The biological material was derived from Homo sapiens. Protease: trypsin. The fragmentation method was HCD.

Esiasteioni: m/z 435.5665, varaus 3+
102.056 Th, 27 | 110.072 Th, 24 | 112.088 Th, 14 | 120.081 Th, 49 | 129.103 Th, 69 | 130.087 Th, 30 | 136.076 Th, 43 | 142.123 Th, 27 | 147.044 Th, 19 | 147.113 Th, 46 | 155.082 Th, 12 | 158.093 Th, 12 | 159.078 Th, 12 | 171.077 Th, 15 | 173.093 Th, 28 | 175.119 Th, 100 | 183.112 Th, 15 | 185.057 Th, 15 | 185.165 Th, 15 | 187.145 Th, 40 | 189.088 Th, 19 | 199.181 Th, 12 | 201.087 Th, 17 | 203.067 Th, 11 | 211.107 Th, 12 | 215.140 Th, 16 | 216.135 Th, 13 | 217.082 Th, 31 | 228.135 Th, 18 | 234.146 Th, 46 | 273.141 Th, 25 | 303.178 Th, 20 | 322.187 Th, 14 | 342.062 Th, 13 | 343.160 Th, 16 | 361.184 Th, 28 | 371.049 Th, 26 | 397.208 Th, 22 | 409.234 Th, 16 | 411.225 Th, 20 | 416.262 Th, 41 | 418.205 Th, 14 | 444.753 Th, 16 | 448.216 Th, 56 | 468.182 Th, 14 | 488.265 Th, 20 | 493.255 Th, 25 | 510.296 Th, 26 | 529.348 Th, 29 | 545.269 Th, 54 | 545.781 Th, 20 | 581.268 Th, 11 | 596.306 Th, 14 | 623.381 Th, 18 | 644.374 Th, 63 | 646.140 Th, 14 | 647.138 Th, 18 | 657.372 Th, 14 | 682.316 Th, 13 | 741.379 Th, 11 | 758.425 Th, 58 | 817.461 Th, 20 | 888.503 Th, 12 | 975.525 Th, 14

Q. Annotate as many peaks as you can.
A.
m/z 147.113: y(1) +K
m/z 234.146: y(2) +S
m/z 397.208: y(3) +Y
m/z 510.296: y(4) +L
m/z 623.381: y(5) +I
m/z 817.461: y(7) +GH
m/z 409.234: y(7) 2+
m/z 888.503: y(8) +A
m/z 444.753: y(8) 2+
m/z 975.525: y(9) +S
m/z 488.265: y(9) 2+
m/z 545.781: y(10) 2+ +D
m/z 596.306: y(11) 2+ +T
m/z 215.140: b(2) +IT
m/z 682.316: b(7)
m/z 129.103: y(1)-H2O
m/z 130.087: y(1)-NH3
m/z 216.135: y(2)-H2O
m/z 187.145: a(2)
m/z 110.072: Imm-H
m/z 136.076: Imm-Y

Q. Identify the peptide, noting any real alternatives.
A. ITDSAGHILYSK
P(correct): 99%

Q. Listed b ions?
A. b2 and b7.

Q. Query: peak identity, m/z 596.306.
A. The m/z 596.306 peak is y(11) 2+, meaning the last 11 residues (TDSAGHILYSK), charge 2+.

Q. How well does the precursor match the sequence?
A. The m/z calculates to 435.5663, so the error is +0.3 ppm.

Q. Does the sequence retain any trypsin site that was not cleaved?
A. No missed sites.